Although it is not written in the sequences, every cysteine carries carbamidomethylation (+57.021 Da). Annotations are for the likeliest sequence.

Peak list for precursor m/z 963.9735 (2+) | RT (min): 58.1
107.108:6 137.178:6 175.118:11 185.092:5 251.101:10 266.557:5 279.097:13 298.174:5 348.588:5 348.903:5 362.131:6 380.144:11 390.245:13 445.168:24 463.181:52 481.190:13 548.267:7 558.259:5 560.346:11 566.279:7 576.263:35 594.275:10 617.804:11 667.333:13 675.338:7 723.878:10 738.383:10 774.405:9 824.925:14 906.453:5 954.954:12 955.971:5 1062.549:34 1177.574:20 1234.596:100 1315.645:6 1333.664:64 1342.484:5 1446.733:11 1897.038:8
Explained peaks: 175.118 y1; 390.245 y3; 560.346 y5; 1062.549 y10; 1177.574 y11; 1234.596 y12; 617.804 y12^2+; 1333.664 y13; 667.333 y13^2+; 1446.733 y14; 723.878 y14^2+; 774.405 y15^2+; 824.925 y16^2+; 906.453 y17^2+; 279.097 b2; 380.144 b3; 481.190 b4; 594.275 b5; 1315.645 y13-H2O; 362.131 b3-H2O; 463.181 b4-H2O; 576.263 b5-H2O; 675.338 b6-H2O; 251.101 a2; 566.279 a5; 954.954 p-H2O^2+
Candidates: {"DYTTIVGDGTTQDAVSKR": "confident"}
Mods: none
Formula: C80H131N23O32
Monoisotopic mass: 1925.9330 Da
Matched intensity: 83%
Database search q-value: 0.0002
Neutral mass: 1925.932 Da

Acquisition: The sample originates from Marchantia polymorpha. The sample: run type: fraction series; material: thallus with rhizoids; pooled conditions: Tak-1, Tak-2, Mpfer-1, Mpmri-1; extract: strong cation exchange fractionation; fraction: SCX fraction 6. Enzymatic digestion was performed using trypsin. Spectra were acquired by HCD fragmentation; the instrument was Q Exactive Plus.